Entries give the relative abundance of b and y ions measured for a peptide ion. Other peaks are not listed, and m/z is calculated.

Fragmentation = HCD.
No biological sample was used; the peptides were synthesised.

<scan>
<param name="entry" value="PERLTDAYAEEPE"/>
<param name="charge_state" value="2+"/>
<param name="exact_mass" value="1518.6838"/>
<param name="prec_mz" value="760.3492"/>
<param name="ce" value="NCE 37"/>
<msms>
<ion Mz="148.06" h="8" ion="y1"/>
<ion Mz="227.10" h="4" ion="b2"/>
<ion Mz="245.11" h="100" ion="y2"/>
<ion Mz="356.68" h="2" ion="b6++"/>
<ion Mz="374.16" h="1" ion="y3"/>
<ion Mz="383.20" h="4" ion="b3"/>
<ion Mz="392.20" h="4" ion="b7++"/>
<ion Mz="473.74" h="2" ion="b8++"/>
<ion Mz="496.29" h="1" ion="b4"/>
<ion Mz="509.25" h="1" ion="b9++"/>
<ion Mz="573.77" h="1" ion="b10++"/>
<ion Mz="597.34" h="1" ion="b5"/>
<ion Mz="712.36" h="23" ion="b6"/>
<ion Mz="783.40" h="12" ion="b7"/>
<ion Mz="946.46" h="9" ion="b8"/>
<ion Mz="1017.50" h="6" ion="b9"/>
<ion Mz="1146.54" h="12" ion="b10"/>
<ion Mz="1275.59" h="10" ion="b11"/>
</msms>
</scan>

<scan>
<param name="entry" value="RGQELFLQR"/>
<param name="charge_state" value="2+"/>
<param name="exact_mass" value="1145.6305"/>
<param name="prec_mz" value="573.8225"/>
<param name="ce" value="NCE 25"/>
<msms>
<ion Mz="175.12" h="100" ion="y1"/>
<ion Mz="303.18" h="18" ion="y2"/>
<ion Mz="471.23" h="28" ion="b4"/>
<ion Mz="584.32" h="17" ion="b5"/>
<ion Mz="676.41" h="31" ion="y5"/>
<ion Mz="731.38" h="31" ion="b6"/>
<ion Mz="844.47" h="22" ion="b7"/>
<ion Mz="972.53" h="55" ion="b8"/>
<ion Mz="990.54" h="39" ion="y8"/>
</msms>
</scan>

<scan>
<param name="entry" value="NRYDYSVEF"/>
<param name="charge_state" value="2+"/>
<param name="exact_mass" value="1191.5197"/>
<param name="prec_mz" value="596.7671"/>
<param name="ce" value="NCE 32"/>
<msms>
<ion Mz="166.09" h="93" ion="y1"/>
<ion Mz="549.24" h="34" ion="b4"/>
<ion Mz="712.30" h="26" ion="b5"/>
<ion Mz="799.34" h="86" ion="b6"/>
<ion Mz="898.41" h="100" ion="b7"/>
<ion Mz="1027.45" h="55" ion="b8"/>
</msms>
</scan>

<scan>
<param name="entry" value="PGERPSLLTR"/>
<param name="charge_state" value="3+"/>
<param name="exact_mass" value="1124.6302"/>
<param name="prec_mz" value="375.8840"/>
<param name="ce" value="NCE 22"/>
<msms>
<ion Mz="155.08" h="2" ion="b2"/>
<ion Mz="175.12" h="1" ion="y1"/>
<ion Mz="195.13" h="1" ion="y3++"/>
<ion Mz="220.62" h="2" ion="b4++"/>
<ion Mz="251.67" h="1" ion="y4++"/>
<ion Mz="269.14" h="1" ion="b5++"/>
<ion Mz="276.17" h="3" ion="y2"/>
<ion Mz="284.12" h="1" ion="b3"/>
<ion Mz="312.66" h="1" ion="b6++"/>
<ion Mz="343.71" h="1" ion="y6++"/>
<ion Mz="369.20" h="2" ion="b7++"/>
<ion Mz="389.25" h="4" ion="y3"/>
<ion Mz="421.76" h="2" ion="y7++"/>
<ion Mz="425.74" h="1" ion="b8++"/>
<ion Mz="440.23" h="1" ion="b4"/>
<ion Mz="476.27" h="1" ion="b9++"/>
<ion Mz="486.29" h="11" ion="y8++"/>
<ion Mz="502.33" h="1" ion="y4"/>
<ion Mz="514.80" h="100" ion="y9++"/>
<ion Mz="589.37" h="1" ion="y5"/>
<ion Mz="624.31" h="1" ion="b6"/>
<ion Mz="686.42" h="1" ion="y6"/>
<ion Mz="737.39" h="1" ion="b7"/>
</msms>
</scan>

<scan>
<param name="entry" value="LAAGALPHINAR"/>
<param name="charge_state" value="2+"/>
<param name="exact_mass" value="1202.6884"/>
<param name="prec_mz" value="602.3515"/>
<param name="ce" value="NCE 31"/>
<msms>
<ion Mz="175.12" h="2" ion="y1"/>
<ion Mz="185.13" h="16" ion="b2"/>
<ion Mz="246.16" h="1" ion="y2"/>
<ion Mz="256.17" h="3" ion="b3"/>
<ion Mz="313.19" h="11" ion="b4"/>
<ion Mz="354.20" h="21" ion="y6++"/>
<ion Mz="360.20" h="5" ion="y3"/>
<ion Mz="366.21" h="1" ion="b8++"/>
<ion Mz="384.22" h="21" ion="b5"/>
<ion Mz="410.74" h="4" ion="y7++"/>
<ion Mz="446.26" h="1" ion="y8++"/>
<ion Mz="473.28" h="5" ion="y4"/>
<ion Mz="474.77" h="7" ion="y9++"/>
<ion Mz="497.31" h="4" ion="b6"/>
<ion Mz="510.29" h="17" ion="y10++"/>
<ion Mz="545.81" h="9" ion="y11++"/>
<ion Mz="610.34" h="5" ion="y5"/>
<ion Mz="707.39" h="100" ion="y6"/>
<ion Mz="731.42" h="1" ion="b8"/>
<ion Mz="820.48" h="13" ion="y7"/>
<ion Mz="844.50" h="1" ion="b9"/>
<ion Mz="891.52" h="4" ion="y8"/>
<ion Mz="948.54" h="12" ion="y9"/>
<ion Mz="958.55" h="1" ion="b10"/>
<ion Mz="1019.57" h="15" ion="y10"/>
<ion Mz="1029.58" h="1" ion="b11"/>
<ion Mz="1090.61" h="3" ion="y11"/>
</msms>
</scan>

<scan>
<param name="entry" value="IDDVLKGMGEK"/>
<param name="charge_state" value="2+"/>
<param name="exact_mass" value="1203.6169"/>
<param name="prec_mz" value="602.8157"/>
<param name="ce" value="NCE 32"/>
<msms>
<ion Mz="147.11" h="34" ion="y1"/>
<ion Mz="229.12" h="34" ion="b2"/>
<ion Mz="276.16" h="4" ion="y2"/>
<ion Mz="325.17" h="2" ion="y6++"/>
<ion Mz="333.18" h="18" ion="y3"/>
<ion Mz="344.15" h="89" ion="b3"/>
<ion Mz="381.71" h="7" ion="y7++"/>
<ion Mz="431.25" h="18" ion="y8++"/>
<ion Mz="443.21" h="35" ion="b4"/>
<ion Mz="464.22" h="6" ion="y4"/>
<ion Mz="488.76" h="71" ion="y9++"/>
<ion Mz="521.24" h="80" ion="y5"/>
<ion Mz="546.27" h="100" ion="y10++"/>
<ion Mz="556.30" h="8" ion="b5"/>
<ion Mz="649.33" h="77" ion="y6"/>
<ion Mz="684.39" h="3" ion="b6"/>
<ion Mz="741.41" h="3" ion="b7"/>
<ion Mz="762.42" h="95" ion="y7"/>
<ion Mz="861.49" h="24" ion="y8"/>
<ion Mz="872.45" h="4" ion="b8"/>
<ion Mz="929.48" h="2" ion="b9"/>
<ion Mz="976.51" h="48" ion="y9"/>
<ion Mz="1058.52" h="5" ion="b10"/>
<ion Mz="1091.54" h="55" ion="y10"/>
</msms>
</scan>